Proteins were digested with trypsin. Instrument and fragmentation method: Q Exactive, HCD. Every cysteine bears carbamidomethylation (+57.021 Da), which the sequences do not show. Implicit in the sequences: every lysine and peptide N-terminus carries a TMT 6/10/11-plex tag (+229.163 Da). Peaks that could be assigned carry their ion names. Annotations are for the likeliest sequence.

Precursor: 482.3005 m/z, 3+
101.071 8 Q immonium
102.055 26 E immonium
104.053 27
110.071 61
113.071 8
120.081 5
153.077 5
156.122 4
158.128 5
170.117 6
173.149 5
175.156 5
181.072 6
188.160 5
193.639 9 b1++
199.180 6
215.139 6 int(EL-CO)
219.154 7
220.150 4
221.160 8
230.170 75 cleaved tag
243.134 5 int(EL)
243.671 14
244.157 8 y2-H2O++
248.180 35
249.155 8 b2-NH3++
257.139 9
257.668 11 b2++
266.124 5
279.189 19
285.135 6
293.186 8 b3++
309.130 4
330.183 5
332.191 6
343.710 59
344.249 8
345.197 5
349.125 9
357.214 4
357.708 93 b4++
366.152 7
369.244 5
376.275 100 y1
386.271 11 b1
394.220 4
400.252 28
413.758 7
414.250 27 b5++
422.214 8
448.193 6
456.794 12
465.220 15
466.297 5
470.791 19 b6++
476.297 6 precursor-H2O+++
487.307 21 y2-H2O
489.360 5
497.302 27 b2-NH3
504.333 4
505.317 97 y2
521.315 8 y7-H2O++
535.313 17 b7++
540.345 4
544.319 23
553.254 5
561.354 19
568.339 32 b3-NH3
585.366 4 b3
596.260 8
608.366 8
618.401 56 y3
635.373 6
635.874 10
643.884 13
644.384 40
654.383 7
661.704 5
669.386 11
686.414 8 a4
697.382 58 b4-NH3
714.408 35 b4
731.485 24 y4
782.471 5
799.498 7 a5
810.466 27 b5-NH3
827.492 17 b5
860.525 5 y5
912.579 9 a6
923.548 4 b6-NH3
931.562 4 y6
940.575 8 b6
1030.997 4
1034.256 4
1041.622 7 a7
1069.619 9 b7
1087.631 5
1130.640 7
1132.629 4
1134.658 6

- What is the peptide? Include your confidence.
  RQAELLEK (highly likely)

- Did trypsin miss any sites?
  Missed cleavage count: 1; located after R1.